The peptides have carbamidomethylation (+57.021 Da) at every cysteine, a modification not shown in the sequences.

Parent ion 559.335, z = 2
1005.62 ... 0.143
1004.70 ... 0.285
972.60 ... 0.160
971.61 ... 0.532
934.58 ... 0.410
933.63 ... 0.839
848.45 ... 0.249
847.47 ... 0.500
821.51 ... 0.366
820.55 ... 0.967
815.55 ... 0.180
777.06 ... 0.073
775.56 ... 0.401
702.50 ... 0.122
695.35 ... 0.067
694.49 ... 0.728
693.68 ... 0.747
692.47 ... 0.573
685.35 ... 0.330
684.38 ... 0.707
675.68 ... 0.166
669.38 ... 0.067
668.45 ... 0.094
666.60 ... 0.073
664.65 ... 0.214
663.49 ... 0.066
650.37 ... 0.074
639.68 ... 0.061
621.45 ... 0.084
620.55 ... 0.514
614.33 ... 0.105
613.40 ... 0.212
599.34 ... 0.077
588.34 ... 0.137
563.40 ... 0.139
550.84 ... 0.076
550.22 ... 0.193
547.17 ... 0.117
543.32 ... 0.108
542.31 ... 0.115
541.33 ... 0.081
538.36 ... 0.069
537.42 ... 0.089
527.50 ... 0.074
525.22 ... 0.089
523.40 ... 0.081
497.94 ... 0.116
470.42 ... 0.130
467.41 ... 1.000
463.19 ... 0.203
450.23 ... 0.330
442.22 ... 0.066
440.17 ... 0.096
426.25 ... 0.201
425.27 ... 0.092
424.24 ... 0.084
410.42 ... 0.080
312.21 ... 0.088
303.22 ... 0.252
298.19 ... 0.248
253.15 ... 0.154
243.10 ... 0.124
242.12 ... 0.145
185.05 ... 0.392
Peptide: IAIQEIFGVK
Assignment confidence: 99%
Other possibilities: none in contention
PTMs: none
Molecular formula: C53H88N12O14
Share of listed intensity explained: 49%
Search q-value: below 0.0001
Taxon: Cutibacterium granulosum
Measured neutral mass: 1116.655 Da
Order not shown by the fragments: G8-V9
Fragment matches:
| m/z | ion |
|---|---|
| 185.05 | b2 |
| 298.19 | b3 |
| 303.22 | y3 |
| 426.25 | b4 |
| 450.23 | y4 |
| 467.41 | y8 2+ |
| 527.50 | a5 |
| 537.42 | b5-H2O |
| 550.22 | parent-H2O 2+ |
| 563.40 | y5 |
| 650.37 | b6-H2O |
| 668.45 | b6 |
| 692.47 | y6 |
| 815.55 | b7 |
| 820.55 | y7 |
| 821.51 | y7 isotope |
| 933.63 | y8 |
| 934.58 | y8 isotope |
| 971.61 | b9 |
| 972.60 | b9 isotope |
| 1004.70 | y9 |
| 1005.62 | y9 isotope |

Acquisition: Material from Cutibacterium granulosum DSM 20700 was analysed. Proteins were cut into peptides with trypsin. Which instrument and fragmentation? Orbitrap Fusion Lumos and CID. The fragment scans are low resolution (about ±0.5 m/z).